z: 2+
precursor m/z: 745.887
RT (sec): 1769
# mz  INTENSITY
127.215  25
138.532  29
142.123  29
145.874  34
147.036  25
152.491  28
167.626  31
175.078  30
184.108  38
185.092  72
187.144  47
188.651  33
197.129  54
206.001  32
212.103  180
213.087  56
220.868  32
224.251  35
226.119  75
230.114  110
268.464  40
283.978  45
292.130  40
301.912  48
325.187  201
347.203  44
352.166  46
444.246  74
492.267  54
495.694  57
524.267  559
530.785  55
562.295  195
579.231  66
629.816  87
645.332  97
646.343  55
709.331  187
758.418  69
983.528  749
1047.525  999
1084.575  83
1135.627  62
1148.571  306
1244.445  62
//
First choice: LTQTPQIM[+15.9949]GSATAR 90%
PTMs: oxidation on M8 | Calculated mass: 1489.7559 Da | Share of listed intensity explained: 79% | Bonds covered: 5 of 13 | Protein match: Peptidase C14 (THSYN_00750, A0A2K8U2I8) | Location: 244-257 | Protein's organism: Candidatus Thiodictyon | Observed mass: 1489.759 Da
Ions assigned: 347.203 -> y3 +TAR, 562.295 -> y6 +GSA, 709.331 -> y7 +M[+15.9949], 1047.525 -> y10 +PQI, 524.267 -> y10++, 1148.571 -> y11 +T, 444.246 -> b4, 645.332 -> y7-CH4SO, 758.418 -> y8-CH4SO, 983.528 -> y10-CH4SO, 492.267 -> y10-CH4SO++, 1084.575 -> y11-CH4SO, 629.816 -> y12-H2O++, 197.129 -> b2-H2O, 325.187 -> b3-H2O, 187.144 -> a2, 212.103 -> internal-TQ-H2O, 226.119 -> internal-PQ, 230.114 -> internal-TQ

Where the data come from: The material is from Candidatus Thiodictyon syntrophicum str. Cad16. Recorded for this sample: strain: Cad16T; genome: GCA_002813775.1; material: cells from in situ dialysis bag culture; medium: autotrophic Pfennig's medium II; setting: Lake Cadagno chemocline, in situ. Protein digestion was performed with trypsin. Instrument: Q Exactive; fragmentation: HCD.